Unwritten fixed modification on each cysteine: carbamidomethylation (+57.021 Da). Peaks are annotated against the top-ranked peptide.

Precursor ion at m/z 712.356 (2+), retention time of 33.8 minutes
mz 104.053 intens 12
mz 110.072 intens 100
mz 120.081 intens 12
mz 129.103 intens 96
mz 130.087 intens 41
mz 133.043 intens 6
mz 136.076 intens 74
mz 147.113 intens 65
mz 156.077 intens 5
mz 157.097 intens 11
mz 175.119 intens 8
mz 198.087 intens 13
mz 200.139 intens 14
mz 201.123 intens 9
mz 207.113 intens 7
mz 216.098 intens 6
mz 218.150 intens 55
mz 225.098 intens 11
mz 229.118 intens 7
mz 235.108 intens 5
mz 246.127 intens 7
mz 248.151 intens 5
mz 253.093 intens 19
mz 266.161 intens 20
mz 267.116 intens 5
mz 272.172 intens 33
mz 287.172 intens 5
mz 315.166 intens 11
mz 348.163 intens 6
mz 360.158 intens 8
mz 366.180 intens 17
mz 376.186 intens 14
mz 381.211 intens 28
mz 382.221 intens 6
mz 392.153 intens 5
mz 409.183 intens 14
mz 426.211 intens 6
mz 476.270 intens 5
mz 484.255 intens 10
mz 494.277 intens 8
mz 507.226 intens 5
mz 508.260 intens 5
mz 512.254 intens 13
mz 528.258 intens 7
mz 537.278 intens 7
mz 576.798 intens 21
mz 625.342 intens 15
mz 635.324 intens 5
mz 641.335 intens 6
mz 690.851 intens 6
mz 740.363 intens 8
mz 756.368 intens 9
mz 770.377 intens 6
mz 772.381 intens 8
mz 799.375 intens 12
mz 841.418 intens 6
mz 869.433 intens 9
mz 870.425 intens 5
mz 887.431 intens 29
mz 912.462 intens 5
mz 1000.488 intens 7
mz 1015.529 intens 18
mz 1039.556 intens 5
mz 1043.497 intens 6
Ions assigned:
y1: 147.113
y2: 218.150
y3: 381.211
y4: 512.254
y5: 625.342
y6: 740.363
y7: 887.431
y8: 1015.529
y9 2+: 576.798
b1: 157.097
b3: 409.183
b4: 537.278
b6: 799.375
b7: 912.462
b8: 1043.497
y1-NH3: 130.087
y2-H2O: 200.139
y2-NH3: 201.123
a1: 129.103
int. YA-CO: 207.113
int. DH-CO: 225.098
int. DL: 229.118
int. YA: 235.108
int. DH: 253.093
int. HK: 266.161
int. DLM: 360.158
int. FDL: 376.186
int. FDLM: 507.226
int. DHKF: 528.258
immonium M: 104.053
immonium H: 110.072
immonium F: 120.081
immonium Y: 136.076
Rank 1: (carb)-LDHKFDLMYAK, secure, 99%
Mods: carbamylation on the N-terminus; Residues the ladder does not order: none

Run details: The sample derives from Homo sapiens. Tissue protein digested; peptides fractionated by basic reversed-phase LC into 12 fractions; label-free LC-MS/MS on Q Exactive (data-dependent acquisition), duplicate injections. Sample conditions: material: lung tissue; clinical group: lung squamous cell carcinoma tumor; method: label-free LC-MS/MS, Q Exactive, basic reversed-phase fractionation; fraction: bRPLC fraction 11. The proteins underwent trypsin digestion. The data were collected using HCD fragmentation.